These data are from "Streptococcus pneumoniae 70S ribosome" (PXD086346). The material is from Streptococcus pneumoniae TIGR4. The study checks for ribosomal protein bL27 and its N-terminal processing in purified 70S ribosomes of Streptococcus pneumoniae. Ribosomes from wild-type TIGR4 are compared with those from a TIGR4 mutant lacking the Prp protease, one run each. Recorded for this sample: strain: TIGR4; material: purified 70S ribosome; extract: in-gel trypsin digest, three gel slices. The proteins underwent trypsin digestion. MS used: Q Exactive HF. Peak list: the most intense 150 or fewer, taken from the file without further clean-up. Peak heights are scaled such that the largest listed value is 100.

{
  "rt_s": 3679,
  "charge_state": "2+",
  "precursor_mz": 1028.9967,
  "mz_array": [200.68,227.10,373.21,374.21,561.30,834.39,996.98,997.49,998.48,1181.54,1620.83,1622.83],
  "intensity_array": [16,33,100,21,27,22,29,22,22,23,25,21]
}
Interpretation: RNM(+15.99)TSLDFAEITTSTPEK
Probability: 0.60
Could also be: anything else (0.40)
Neutral mass: 2055.979 Da
Peak annotations: 373.21 is y3+ | 561.30 is y5+ | 834.39 is b7+ | 1181.54 is b10+ | 227.10 is internal PE | 374.21 is y3+ isotope